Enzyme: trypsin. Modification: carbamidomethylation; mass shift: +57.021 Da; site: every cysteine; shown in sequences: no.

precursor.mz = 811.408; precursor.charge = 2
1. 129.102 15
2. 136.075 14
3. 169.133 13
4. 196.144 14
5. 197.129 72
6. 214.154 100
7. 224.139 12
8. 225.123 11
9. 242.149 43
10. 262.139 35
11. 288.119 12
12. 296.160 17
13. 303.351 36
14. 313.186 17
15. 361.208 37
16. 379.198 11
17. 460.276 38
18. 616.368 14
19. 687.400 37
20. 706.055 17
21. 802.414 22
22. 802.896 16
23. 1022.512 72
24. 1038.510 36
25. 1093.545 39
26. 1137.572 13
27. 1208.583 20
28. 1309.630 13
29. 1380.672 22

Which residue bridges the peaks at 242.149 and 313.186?
Here the gap is 71.037, a match for alanine (A) with its residue mass of 71.037.

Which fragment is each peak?
  262.139 y(2)
  361.208 y(3)
  460.276 y(4)
  616.368 y(6)
  687.400 y(7)
  1022.512 y(10)
  1093.545 y(11)
  1208.583 y(12)
  1309.630 y(13)
  1380.672 y(14)
  242.149 b(2)
  313.186 b(3)
  129.102 y(1)-H2O
  224.139 b(2)-H2O
  225.123 b(2)-NH3
  296.160 b(3)-NH3
  214.154 a(2)
  802.414 prec-H2O++
  802.896 prec-NH3++
  288.119 internal ATN(deam)
  136.075 immonium Y

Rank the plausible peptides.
{"QIATN(deam)AGYDAGVVVDK": "secure"}

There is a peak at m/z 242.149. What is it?
The signal at m/z 242.149 corresponds to b(2), namely the first 2 residues (QI), charge 1+.